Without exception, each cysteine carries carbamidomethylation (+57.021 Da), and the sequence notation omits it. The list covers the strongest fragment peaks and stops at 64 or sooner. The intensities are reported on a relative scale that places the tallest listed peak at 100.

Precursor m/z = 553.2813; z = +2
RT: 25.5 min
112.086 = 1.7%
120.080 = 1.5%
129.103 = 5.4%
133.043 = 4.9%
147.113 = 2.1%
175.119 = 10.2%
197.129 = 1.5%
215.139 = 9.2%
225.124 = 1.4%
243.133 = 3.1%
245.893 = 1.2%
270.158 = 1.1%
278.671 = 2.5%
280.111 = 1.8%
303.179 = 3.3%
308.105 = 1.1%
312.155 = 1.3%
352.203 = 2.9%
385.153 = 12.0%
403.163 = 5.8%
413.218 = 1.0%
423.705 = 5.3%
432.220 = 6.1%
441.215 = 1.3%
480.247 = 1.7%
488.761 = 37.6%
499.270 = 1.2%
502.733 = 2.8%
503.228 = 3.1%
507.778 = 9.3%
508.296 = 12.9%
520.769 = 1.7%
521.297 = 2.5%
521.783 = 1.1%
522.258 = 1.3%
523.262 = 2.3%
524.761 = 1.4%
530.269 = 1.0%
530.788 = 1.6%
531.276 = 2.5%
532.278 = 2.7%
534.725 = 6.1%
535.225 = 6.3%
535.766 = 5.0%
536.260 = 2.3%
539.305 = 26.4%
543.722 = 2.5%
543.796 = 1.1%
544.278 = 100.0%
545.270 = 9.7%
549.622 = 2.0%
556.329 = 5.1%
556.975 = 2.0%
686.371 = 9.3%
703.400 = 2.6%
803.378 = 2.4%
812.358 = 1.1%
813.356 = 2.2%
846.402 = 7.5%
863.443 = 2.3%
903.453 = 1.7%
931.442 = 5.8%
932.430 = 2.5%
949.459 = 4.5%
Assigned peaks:
ion	m/z
y1 +R	175.119
y2 +Q	303.179
y4 +PR	556.329
y4++	278.671
y5 +F	703.400
y5++	352.203
y6 +C	863.443
y6++	432.220
y7++ +L	488.761
b2 +EL	243.133
b3 +C	403.163
b6 +FPR	803.378
b7 +Q	931.442
y4-NH3	539.305
y4-NH3++	270.158
y5-NH3	686.371
y6-NH3	846.402
y6-NH3++	423.705
y7-NH3++	480.247
b2-H2O	225.124
b3-H2O	385.153
a2	215.139
a7	903.453
parent-H2O++	544.278
int. CF-CO	280.111
int. CF	308.105
Imm-R-NH3	112.086
Imm-F	120.080
Imm-C(cam)	133.043
Likeliest peptide: ELCFPRQR
ID confidence: 99%
Modifications: only the fixed ones
Elemental formula: C47H76N16O13S
Calculated mass: 1104.5498 Da
Precursor mass error: -1.6 ppm
Intensity explained: 72%
Backbone bonds with an ion: 6 of 7
Measured neutral mass: 1104.548 Da

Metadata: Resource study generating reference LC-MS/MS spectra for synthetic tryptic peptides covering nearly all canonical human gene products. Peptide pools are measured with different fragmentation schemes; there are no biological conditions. Which fragmentation method? HCD. The sample consists of synthetic peptides.